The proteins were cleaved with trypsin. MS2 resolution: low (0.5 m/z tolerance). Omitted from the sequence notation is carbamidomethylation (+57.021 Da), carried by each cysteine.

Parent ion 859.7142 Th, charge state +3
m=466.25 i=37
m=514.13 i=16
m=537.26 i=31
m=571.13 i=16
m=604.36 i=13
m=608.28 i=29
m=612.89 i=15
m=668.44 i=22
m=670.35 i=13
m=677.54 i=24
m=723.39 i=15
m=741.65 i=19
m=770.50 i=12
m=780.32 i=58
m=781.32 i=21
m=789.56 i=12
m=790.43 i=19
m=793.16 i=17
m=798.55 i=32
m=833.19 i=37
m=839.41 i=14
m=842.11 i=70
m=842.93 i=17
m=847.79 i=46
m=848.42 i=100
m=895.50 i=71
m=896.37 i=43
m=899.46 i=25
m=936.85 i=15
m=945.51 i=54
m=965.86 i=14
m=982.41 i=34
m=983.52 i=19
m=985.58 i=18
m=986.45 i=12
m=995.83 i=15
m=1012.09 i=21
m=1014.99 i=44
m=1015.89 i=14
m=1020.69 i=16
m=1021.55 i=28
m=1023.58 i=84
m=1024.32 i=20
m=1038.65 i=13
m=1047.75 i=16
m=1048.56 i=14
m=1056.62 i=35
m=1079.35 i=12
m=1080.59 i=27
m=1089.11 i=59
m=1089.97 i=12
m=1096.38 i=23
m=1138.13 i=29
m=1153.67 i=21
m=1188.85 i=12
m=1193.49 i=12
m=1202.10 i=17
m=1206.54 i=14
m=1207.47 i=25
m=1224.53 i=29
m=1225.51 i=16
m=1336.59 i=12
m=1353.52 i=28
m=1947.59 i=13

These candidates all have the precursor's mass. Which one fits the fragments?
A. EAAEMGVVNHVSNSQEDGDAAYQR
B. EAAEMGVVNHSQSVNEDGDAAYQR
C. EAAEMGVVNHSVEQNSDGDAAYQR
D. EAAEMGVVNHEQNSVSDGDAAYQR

EAAEMGVVNHSVEQNSDGDAAYQR, candidate C. Per candidate, the matched b and y ions number 25 for A, 23 for B, 28 for C and 23 for D.

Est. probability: 99%
Fragment matches:
m/z 1023.58: y19²⁺
m/z 895.50: y8
m/z 842.11: b16²⁺
m/z 1089.11: y20²⁺
m/z 780.32: y7
m/z 945.51: y17²⁺
m/z 896.37: y8 13C
m/z 466.25: y3
m/z 1056.62: b21²⁺
m/z 982.41: y9
m/z 798.55: b15²⁺
m/z 537.26: y4
m/z 1138.13: b22²⁺
m/z 608.28: y5
m/z 1224.53: y11 or b12
m/z 1353.52: y12 or b13
m/z 899.46: b17²⁺
m/z 1207.47: y11-NH3
m/z 677.54: y12²⁺ or b13²⁺
m/z 1096.38: y10
m/z 668.44: b13-H2O²⁺ or y12-H2O²⁺
m/z 1153.67: y21²⁺
m/z 781.32: y7 13C
m/z 1012.09: b20-H2O²⁺
m/z 741.65: b14²⁺
m/z 983.52: y9 13C
m/z 985.58: b19²⁺
m/z 793.16: y22³⁺
m/z 1202.10: b23²⁺
m/z 514.13: b5-H2O
m/z 571.13: b6-H2O
m/z 612.89: b12²⁺ or y11²⁺
m/z 723.39: y6
m/z 936.85: y17-NH3²⁺ or y17-H2O²⁺
m/z 1206.54: y11-H2O or b12-H2O
m/z 670.35: b7-H2O
m/z 789.56: b15-H2O²⁺
m/z 1336.59: b13-NH3 or y12-NH3
m/z 1188.85: y22²⁺
m/z 1193.49: b23-NH3²⁺ or b23-H2O²⁺
m/z 770.50: y14²⁺